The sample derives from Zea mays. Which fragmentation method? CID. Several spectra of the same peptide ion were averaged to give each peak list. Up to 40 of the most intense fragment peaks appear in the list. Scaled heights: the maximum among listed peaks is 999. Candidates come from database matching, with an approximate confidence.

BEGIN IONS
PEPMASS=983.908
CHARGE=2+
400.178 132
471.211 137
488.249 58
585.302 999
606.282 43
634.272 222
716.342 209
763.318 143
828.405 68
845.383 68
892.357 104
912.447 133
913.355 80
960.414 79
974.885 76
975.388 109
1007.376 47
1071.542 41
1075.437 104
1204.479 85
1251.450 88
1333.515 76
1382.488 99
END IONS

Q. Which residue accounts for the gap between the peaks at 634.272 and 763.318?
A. The residue matching the gap of 129.046 is glutamate (E), residue mass 129.043.

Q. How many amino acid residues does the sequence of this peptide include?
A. Residue count: 18.

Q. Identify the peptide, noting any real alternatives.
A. AAQEAYEEDDEMPGGAQR - confident

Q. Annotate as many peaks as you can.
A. 488.25 y5, 585.30 y6, 716.34 y7, 845.38 y8, 960.41 y9, 1075.44 y10, 1204.48 y11, 1333.52 y12, 400.18 b4, 471.21 b5, 634.27 b6, 763.32 b7, 892.36 b8, 1007.38 b9, 1251.45 b11, 1382.49 b12, 606.28 a6, 974.89 prec-H2O++, 975.39 prec-NH3++